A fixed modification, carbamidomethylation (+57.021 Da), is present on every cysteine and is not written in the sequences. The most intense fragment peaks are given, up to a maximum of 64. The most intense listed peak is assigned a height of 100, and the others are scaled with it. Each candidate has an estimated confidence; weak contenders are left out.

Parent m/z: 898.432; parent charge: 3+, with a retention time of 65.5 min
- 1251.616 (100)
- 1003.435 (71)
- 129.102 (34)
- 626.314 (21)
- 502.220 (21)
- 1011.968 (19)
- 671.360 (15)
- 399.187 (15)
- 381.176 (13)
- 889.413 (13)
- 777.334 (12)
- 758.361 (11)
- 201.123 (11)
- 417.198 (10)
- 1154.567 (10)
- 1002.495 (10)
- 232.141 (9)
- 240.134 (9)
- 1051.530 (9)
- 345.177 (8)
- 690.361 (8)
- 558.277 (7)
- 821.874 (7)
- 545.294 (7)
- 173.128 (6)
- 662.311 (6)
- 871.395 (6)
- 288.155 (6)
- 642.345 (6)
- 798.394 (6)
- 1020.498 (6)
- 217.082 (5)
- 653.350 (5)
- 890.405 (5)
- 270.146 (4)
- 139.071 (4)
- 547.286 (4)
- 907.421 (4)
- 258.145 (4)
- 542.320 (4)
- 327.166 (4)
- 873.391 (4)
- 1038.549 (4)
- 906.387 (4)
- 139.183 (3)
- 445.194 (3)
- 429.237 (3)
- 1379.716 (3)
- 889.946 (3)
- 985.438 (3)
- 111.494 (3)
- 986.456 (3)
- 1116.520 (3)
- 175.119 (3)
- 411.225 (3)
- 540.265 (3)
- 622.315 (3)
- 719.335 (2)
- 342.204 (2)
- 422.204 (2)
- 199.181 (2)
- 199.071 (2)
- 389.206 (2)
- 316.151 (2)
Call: LLDSLEPPGEPGPSTSIPEN[+0.9840]DTVDGR 99%
Elemental formula: C114H181N29O46 | Monoisotopic mass: 2692.2715 Da | Bond coverage: 13 of 25 | From protein: TFG protein (Tfg, Q9Z1A1) | Protein positions: 119-144 | Organism: Mus musculus | Precursor neutral mass: 2692.274 Da | Residues the ladder does not order: L1-D3, P7-E10, P11-S16, T22-D24
Peak identities: [(1003.44, "y9"), (502.22, "y9^2+"), (1011.97, "y20^2+"), (671.36, "b6"), (381.18, "EPPG internal"), (777.33, "y7"), (232.14, "y2"), (1051.53, "b10"), (821.87, "y16^2+"), (662.31, "y6"), (653.35, "b6-H2O"), (547.29, "y5"), (542.32, "b5"), (906.39, "y8"), (445.19, "DSLE internal"), (429.24, "b4"), (1116.52, "y10"), (175.12, "y1"), (411.23, "b4-H2O"), (342.20, "b3"), (199.18, "a2"), (389.21, "STSI internal"), (316.15, "LDS internal")]

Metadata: Source species: Mus musculus. The sample: material: primary myoblasts; genotype: floxed control (Tnf flox); time: 2 days differentiation; extract: cytoplasmic protein fraction. Peptides were generated by digestion with trypsin. MS2 spectra: HCD, acquired on Orbitrap Exploris 480.